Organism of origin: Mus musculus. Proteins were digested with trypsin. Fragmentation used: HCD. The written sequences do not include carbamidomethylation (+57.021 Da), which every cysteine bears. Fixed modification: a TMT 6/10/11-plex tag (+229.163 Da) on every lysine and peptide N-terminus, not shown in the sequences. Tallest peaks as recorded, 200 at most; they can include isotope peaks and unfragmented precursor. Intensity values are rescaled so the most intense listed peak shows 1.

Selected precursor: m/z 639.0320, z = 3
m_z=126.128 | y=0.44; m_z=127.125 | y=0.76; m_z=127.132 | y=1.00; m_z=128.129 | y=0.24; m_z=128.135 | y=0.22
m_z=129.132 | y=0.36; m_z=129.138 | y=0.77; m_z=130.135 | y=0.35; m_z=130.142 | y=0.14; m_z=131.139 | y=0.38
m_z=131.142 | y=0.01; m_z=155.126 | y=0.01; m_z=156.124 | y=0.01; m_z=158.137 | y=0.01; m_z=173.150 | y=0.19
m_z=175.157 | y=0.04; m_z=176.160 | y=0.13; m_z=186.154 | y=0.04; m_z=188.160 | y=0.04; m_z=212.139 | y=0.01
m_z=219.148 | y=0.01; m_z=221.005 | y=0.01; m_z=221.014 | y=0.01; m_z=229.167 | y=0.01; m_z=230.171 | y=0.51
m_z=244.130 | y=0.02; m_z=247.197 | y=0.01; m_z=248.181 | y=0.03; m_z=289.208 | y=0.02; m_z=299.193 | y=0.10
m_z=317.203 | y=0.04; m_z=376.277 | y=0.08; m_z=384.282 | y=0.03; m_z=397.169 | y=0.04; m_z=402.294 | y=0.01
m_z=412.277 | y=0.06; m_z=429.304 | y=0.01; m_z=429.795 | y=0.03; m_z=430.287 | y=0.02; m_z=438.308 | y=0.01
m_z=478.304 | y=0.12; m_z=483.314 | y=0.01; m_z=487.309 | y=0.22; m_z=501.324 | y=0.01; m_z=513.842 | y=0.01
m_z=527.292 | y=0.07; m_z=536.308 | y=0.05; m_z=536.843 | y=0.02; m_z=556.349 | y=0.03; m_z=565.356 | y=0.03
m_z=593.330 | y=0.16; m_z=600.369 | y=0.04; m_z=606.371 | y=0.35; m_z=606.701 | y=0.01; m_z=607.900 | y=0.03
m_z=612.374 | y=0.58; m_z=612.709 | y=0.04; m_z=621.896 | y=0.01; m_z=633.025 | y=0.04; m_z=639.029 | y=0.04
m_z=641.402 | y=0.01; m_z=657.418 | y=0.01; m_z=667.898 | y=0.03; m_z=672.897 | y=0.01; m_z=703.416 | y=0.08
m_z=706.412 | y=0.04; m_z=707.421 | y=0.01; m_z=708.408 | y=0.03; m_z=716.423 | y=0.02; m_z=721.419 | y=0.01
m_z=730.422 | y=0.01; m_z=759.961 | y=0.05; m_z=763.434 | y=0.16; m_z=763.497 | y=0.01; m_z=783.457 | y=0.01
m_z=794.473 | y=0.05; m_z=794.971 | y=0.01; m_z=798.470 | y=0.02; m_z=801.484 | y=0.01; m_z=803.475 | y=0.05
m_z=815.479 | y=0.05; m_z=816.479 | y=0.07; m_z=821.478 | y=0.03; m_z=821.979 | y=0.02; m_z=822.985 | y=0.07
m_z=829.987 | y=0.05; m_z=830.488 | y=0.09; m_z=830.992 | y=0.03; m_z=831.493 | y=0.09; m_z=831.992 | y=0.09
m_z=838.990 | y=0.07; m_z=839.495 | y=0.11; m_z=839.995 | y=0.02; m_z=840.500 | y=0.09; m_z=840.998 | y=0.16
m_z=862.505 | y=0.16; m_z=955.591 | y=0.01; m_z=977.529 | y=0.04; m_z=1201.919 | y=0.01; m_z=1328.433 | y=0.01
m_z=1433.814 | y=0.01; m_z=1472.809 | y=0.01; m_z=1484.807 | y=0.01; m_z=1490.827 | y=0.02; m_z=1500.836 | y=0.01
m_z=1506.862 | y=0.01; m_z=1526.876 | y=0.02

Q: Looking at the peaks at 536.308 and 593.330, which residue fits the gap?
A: The spacing comes out at 57.022. That corresponds to glycine (G), residue mass 57.021.

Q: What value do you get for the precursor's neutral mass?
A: 1914.074 Da, where the mass equals 3 times (m/z − 1.00728).

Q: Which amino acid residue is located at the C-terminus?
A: Lysine (K)

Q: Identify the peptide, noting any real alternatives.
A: S[Phospho]IAKDVGLGCK, 99%

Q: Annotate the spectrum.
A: 127.13 is tag reporter, 129.14 is tag reporter, 127.13 is tag reporter, 230.17 is tag ion, 126.13 is tag reporter, 131.14 is tag reporter, 129.13 is tag reporter, 130.14 is tag reporter, 606.37 is parent-H3PO4^3, 128.13 is tag reporter, 128.14 is tag reporter, 862.51 is y(6), 593.33 is y(3), 763.43 is y(5), 130.14 is tag reporter, 478.30 is b(5)-H3PO4^2, 376.28 is y(1), 703.42 is y(9)^2, 527.29 is b(5)^2, 412.28 is b(2)-H3PO4, 759.96 is y(10)^2, 536.31 is y(2), 706.41 is y(4), 639.03 is parent^3, 977.53 is y(7), 633.03 is parent-H2O^3, 397.17 is b(1), 667.90 is y(8)^2, 556.35 is b(7)-H3PO4^2, 606.70 is parent-H3PO4^3 iso1, 483.31 is b(3)-H3PO4, 955.59 is b(5)-H3PO4, 641.40 is b(9)-H3PO4^2, 721.42 is b(10)-H3PO4^2, 657.42 is int. IAKD, 707.42 is y(4) iso1, 131.14 is tag reporter